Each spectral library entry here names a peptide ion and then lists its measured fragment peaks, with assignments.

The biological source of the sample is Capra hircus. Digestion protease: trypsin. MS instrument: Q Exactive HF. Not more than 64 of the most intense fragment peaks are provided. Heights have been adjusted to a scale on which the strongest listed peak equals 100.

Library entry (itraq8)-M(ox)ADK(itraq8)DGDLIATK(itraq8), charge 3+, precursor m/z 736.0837
110.071: 18
129.103: 9
139.087: 14
141.091: 29
141.104: 15
143.107: 9
145.101: 30
147.109: 49
149.116: 24
157.098: 14
159.104: 25
163.111: 18
165.118: 14
175.119: 7
186.104: 6
201.182: 100
203.184: 89
205.191: 50
219.193: 60
220.194: 7
221.194: 46
223.201: 34
227.421: 10
229.119: 6
305.207: 26
319.197: 7
323.219: 9
388.245: 27
451.314: 42 y1
452.247: 18 b1
459.286: 7 b2-CH4SO
503.808: 6
552.365: 33 y2
561.325: 30
561.819: 8
574.310: 32 b3-CH4SO
593.322: 10 b5 2+
598.349: 6
623.400: 46 y3
638.311: 16 b3
647.344: 70
670.336: 6 b7-H2O 2+
678.843: 6
679.344: 57 b7 2+
703.890: 34
714.753: 14 precursor-CH4SO 3+
720.381: 6
746.435: 9
760.421: 8
817.431: 13
849.575: 20 y5
919.525: 30
951.517: 6
989.473: 27
990.067: 6
990.496: 7
1021.614: 16 y7
1073.499: 7
1102.558: 8
1215.644: 7
1264.731: 6
1286.692: 9
1293.684: 8 b7-CH4SO
1533.849: 15
Estimated probability: 0.99

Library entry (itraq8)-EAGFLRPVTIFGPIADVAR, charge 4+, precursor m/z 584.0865
112.087: 6 Imm-R-NH3
127.087: 24 internal-GP-CO
136.076: 24
145.101: 6
147.109: 13
149.117: 7
155.082: 29 internal-GP
158.092: 7 y1-NH3
169.134: 5
175.119: 38 y1
183.149: 50 internal-PI-CO
198.149: 43
201.182: 15
203.184: 12
205.190: 9
211.144: 10 internal-PI
219.193: 10
221.194: 12
223.201: 11
226.144: 8
227.436: 5
229.131: 13 y2-NH3
230.077: 13
246.156: 8 y2
286.141: 8 internal-ADV
300.155: 5 internal-IAD
305.208: 5
328.198: 6 y3-NH3
340.187: 32
345.225: 56 y3
371.217: 15 y7 2+
397.210: 6 internal-PIAD
434.251: 31 b1
451.314: 51
455.215: 18
460.251: 28 y4
489.784: 19 b6 2+
505.287: 10 b2
531.288: 100 y5
550.382: 33
562.308: 8 b3
573.851: 18
587.848: 18 b8 2+
616.361: 31
624.372: 27
629.364: 42 b9-H2O 2+
638.370: 80 b9 2+
644.370: 43 y6
658.898: 8
672.896: 10
680.914: 31
694.914: 31 b10 2+
709.377: 8 b4
713.445: 8
741.427: 30 y7
754.953: 5
768.445: 9 b11 2+
796.956: 25 b12 2+
798.448: 36 y8
927.559: 7
945.518: 9 y9
961.543: 10 b6-NH3
1056.614: 6
1288.703: 7
Estimated probability: 0.99

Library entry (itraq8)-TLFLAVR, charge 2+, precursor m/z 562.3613
112.087: 6 Imm-R-NH3
136.076: 6
141.091: 6
142.097: 6
143.120: 7
145.101: 7
147.109: 11
158.093: 20 y1-NH3
159.104: 7
163.111: 9
171.113: 8 internal-AV
175.119: 75 y1
187.144: 5
201.183: 25
203.184: 22
205.192: 6
215.140: 14
217.134: 5
219.193: 11
221.195: 7
233.165: 9 internal-LF-CO
257.162: 16 y2-NH3
261.161: 16 internal-LF
271.157: 5
273.163: 6
274.185: 6 y2
301.159: 5
305.207: 6
328.198: 9 y3-NH3
332.196: 9 internal-FLA
345.225: 13 y3
362.206: 19
374.243: 5 internal-LFL
388.245: 14
406.256: 14 b1
433.267: 8
441.285: 4 y4-NH3
451.314: 7
458.309: 15 y4
491.346: 5 a2
501.330: 8 b2-H2O
504.306: 8
519.341: 29 b2
546.331: 5
553.353: 10 precursor-H2O 2+
588.348: 5 y5-NH3
605.378: 30 y5
638.411: 9 a3
648.399: 4 b3-H2O
651.374: 4
666.410: 42 b3
718.463: 28 y6
722.414: 4
775.487: 12
779.493: 18 b4
819.509: 100
850.530: 10 b5
905.534: 7
959.596: 7
963.598: 8
975.592: 10
977.607: 32
981.612: 31
983.622: 15
Estimated probability: 0.99